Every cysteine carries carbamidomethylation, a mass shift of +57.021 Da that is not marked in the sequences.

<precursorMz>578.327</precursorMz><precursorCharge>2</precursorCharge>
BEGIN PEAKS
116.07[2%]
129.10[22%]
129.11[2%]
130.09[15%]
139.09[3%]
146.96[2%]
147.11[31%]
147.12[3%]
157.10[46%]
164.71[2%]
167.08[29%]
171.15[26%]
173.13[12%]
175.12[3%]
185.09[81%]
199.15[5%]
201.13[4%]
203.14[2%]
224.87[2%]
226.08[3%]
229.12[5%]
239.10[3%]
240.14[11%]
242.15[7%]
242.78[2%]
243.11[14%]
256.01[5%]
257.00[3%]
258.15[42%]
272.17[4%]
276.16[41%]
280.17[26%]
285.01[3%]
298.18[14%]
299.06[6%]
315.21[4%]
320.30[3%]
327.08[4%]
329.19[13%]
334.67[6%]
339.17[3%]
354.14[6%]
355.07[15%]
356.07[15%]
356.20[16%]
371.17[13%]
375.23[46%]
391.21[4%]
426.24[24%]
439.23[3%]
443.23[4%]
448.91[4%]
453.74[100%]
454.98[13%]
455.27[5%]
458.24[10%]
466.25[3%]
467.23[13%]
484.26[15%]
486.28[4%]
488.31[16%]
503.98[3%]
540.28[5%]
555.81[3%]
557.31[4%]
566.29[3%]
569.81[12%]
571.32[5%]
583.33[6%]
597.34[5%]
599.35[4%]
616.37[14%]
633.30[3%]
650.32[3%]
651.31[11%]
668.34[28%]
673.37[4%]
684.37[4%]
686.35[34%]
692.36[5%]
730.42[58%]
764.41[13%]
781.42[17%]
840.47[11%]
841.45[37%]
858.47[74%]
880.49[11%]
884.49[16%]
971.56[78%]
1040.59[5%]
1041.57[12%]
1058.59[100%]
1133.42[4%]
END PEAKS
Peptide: PSIQNQIVEK [high]
Monoisotopic mass: 1154.6295 Da
Observed mass: 1154.639 Da
Residues whose order the peaks leave open: none
Annotated peaks: 147.11: y1; 276.16: y2; 375.23: y3; 488.31: y4; 616.37: y5; 730.42: y6; 858.47: y7; 971.56: y8; 486.28: y8++; 1058.59: y9; 185.09: b2; 298.18: b3; 426.24: b4; 540.28: b5; 668.34: b6; 781.42: b7; 880.49: b8; 129.10: y1-H2O; 130.09: y1-NH3; 258.15: y2-H2O; 599.35: y5-NH3; 840.47: y7-H2O; 841.45: y7-NH3; 1040.59: y9-H2O; 1041.57: y9-NH3; 167.08: b2-H2O; 280.17: b3-H2O; 651.31: b6-NH3; 764.41: b7-NH3; 157.10: a2; 569.81: precursor-NH3++; 173.13: int. SI-CO; 201.13: int. SI; 229.12: int. VE; 242.15: int. IQ; 243.11: int. QN; 356.20: int. IQN; 371.17: int. QNQ; 443.23: int. SIQN; 455.27: int. NQIV; 484.26: int. IQNQ

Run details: Sample origin: Homo sapiens. For these spectra the fragmentation method was HCD.